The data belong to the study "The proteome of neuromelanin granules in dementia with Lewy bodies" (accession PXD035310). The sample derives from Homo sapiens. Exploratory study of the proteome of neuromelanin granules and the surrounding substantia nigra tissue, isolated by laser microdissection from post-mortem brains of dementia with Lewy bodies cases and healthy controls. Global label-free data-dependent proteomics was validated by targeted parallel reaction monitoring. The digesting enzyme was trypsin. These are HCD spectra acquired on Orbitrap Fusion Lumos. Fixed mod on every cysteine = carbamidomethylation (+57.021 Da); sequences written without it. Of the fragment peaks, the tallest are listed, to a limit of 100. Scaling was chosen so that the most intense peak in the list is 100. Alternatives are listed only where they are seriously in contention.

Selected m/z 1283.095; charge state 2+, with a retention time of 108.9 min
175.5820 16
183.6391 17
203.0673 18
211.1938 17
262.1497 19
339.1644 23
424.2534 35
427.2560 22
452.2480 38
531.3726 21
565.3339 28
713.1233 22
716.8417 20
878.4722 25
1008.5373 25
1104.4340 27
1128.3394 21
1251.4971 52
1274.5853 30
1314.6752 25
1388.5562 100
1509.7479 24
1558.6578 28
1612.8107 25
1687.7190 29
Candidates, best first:
* [-17.0265]-QLNIIQNAEAVHFFCNYEESR [90%]
PTMs: cyclisation to pyroglutamate on the N-terminus
Calculated mass: 2564.1754 Da
Intensity explained: 65%
Order not shown by the fragments: Q1-N3, Q6-A8, A10-V11, F14-E19, S20-R21
Annotation: 262.1497 -> y2+ | 1104.4340 -> y8+ | 1251.4971 -> y9+ | 1388.5562 -> y10+ | 1558.6578 -> y12+ | 1687.7190 -> y13+ | 339.1644 -> b3+ | 452.2480 -> b4+ | 565.3339 -> b5+ | 878.4722 -> b8+ | 1314.6752 -> b12+ | 424.2534 -> a4+ | 1274.5853 -> precursor-NH3++